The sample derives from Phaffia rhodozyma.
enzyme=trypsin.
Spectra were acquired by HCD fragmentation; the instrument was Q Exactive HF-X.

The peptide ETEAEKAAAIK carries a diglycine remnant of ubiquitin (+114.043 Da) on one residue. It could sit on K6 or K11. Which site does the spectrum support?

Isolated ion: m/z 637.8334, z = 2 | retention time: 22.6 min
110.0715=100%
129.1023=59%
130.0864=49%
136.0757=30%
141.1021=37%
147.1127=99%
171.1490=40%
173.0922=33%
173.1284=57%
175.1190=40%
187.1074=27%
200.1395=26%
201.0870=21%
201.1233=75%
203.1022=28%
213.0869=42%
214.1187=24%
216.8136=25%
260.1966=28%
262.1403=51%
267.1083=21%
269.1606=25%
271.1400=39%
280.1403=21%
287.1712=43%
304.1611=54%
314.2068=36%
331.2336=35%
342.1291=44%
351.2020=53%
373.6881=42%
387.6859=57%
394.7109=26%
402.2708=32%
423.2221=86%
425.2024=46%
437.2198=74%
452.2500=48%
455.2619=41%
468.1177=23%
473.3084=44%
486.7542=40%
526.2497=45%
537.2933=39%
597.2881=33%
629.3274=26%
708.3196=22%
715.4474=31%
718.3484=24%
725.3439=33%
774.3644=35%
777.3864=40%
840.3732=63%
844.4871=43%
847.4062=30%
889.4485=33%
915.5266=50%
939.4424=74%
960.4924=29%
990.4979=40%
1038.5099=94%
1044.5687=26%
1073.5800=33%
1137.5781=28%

Take y1 at 147.1127, y3 at 331.2336 and y5 at 473.3084: this evidence fits K6 and not K11. Modified at K6: ETEAEK(+114.04)AAAIK.

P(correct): 99%
Annotation: 129.1023 -> y1-H2O, 130.0864 -> y1-NH3, 147.1127 -> y1, 203.1022 -> a2, 213.0869 -> b2-H2O, 214.1187 -> internal AAA, 260.1966 -> y2, 314.2068 -> y3-NH3, 331.2336 -> y3, 342.1291 -> b3-H2O, 402.2708 -> y4, 473.3084 -> y5, 715.4474 -> y6, 844.4871 -> y7, 915.5266 -> y8, 1044.5687 -> y9